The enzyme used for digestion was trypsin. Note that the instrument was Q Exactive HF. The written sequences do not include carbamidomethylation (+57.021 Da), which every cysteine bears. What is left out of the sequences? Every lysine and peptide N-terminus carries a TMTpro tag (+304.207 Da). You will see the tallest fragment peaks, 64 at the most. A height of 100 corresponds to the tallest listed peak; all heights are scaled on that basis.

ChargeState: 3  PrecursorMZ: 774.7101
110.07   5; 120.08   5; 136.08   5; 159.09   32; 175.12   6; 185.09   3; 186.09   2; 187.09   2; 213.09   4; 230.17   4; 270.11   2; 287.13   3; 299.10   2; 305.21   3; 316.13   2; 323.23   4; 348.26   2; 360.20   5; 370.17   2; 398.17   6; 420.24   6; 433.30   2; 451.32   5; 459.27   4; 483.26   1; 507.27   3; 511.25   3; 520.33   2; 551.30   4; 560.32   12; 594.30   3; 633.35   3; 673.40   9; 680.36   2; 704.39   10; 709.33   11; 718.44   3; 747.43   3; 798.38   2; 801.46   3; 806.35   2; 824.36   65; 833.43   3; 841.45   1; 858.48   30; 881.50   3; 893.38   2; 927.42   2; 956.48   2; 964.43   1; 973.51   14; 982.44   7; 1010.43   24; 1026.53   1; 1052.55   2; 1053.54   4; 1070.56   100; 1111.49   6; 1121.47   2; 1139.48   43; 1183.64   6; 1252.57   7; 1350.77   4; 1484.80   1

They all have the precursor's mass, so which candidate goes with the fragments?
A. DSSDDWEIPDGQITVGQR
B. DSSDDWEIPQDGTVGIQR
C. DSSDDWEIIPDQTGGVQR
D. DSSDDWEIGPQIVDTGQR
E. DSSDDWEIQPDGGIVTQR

A: DSSDDWEIPDGQITVGQR. The b and y ions that match come to 18 for A, 13 for B, 12 for C, 12 for D and 12 for E.

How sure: 0.99
Explained peaks:
175.12  y1 +R
360.20  y3 +GQ
459.27  y4 +V
560.32  y5 +T
673.40  y6 +I
801.46  y7 +Q
858.48  y8 +G
973.51  y9 +D
1070.56  y10 +P
1183.64  y11 +I
420.24  b1 +D
507.27  b2 +S
594.30  b3 +S
709.33  b4 +D
824.36  b5 +D
1010.43  b6 +W
1139.48  b7 +E
1252.57  b8 +I
841.45  y8-NH3
956.48  y9-NH3
1052.55  y10-H2O
1053.54  y10-NH3
806.35  b5-H2O
1121.47  b7-H2O
982.44  a6
1111.49  a7
185.09  internal PD-CO
186.09  internal GQ
213.09  internal PD
270.11  internal PDG
316.13  internal WE
398.17  internal PDGQ
511.25  internal PDGQI
159.09  imm W
305.21  cleaved tag